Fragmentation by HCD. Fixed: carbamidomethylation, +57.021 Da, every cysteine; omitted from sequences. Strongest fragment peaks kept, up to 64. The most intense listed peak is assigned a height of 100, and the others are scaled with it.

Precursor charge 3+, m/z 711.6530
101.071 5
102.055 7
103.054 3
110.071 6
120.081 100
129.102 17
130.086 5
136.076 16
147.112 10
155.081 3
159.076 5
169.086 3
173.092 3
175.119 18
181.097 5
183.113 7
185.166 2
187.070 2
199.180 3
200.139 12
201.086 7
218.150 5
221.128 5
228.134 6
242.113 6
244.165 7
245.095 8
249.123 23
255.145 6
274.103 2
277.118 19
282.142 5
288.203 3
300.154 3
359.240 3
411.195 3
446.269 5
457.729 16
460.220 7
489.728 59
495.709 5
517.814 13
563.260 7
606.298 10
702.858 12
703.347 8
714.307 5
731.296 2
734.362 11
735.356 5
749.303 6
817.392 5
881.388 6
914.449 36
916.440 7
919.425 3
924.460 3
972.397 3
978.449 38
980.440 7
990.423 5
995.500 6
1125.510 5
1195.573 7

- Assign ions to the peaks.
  {"175.119": "y1", "288.203": "y2", "359.240": "y3", "446.269": "y4", "606.298": "y5", "734.362": "y6", "881.388": "y7", "978.449": "y8", "489.728": "y8 2+", "1125.510": "y9", "563.260": "y9 2+", "277.118": "b2", "749.303": "b8", "817.392": "y7-CH4SO", "914.449": "y8-CH4SO", "457.729": "y8-CH4SO 2+", "731.296": "b8-H2O", "990.423": "b11-H2O", "249.123": "a2", "155.081": "int. AT-H2O", "159.076": "int. TG", "173.092": "int. AT", "187.070": "int. DA", "245.095": "int. PM[Oxidation]", "274.103": "int. TGD", "101.071": "imm Q", "102.055": "imm E", "120.081": "imm F"}

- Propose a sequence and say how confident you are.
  {"FETGDAGASATFPM[Oxidation]QCSALR": "99%"}